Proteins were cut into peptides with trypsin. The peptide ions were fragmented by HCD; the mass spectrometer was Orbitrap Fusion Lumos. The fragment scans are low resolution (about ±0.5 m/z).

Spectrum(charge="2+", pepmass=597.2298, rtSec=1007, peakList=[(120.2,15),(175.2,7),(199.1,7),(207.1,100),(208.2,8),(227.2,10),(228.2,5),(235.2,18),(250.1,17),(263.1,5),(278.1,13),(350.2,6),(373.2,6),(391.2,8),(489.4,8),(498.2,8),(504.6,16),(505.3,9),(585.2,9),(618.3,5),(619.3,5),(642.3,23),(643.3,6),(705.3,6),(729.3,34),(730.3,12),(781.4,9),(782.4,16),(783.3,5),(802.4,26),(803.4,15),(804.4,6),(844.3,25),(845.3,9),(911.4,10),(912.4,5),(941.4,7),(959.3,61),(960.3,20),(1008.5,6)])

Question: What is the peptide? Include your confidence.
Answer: SFDDSGSGYCR
Probability: 99%

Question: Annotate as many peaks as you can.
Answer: 120.2 immonium F | 175.2 y(1) | 207.1 a(2) | 235.2 b(2) | 278.1 y(2) | 350.2 b(3) | 498.2 y(4) | 585.2 y(5) | 642.3 y(6) | 643.3 y(6) M+1 | 729.3 y(7) | 730.3 y(7) M+1 | 844.3 y(8) | 845.3 y(8) M+1 | 941.4 y(9)-H2O | 959.3 y(9) | 960.3 y(9) M+1

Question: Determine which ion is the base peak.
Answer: Ion: a(2). m/z: 207.1. Corresponds to the first 2 residues (SF), charge 1+, minus CO.

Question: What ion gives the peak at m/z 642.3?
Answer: It is y(6) at m/z 642.3: the last 6 residues (GSGYCR), charge 1+.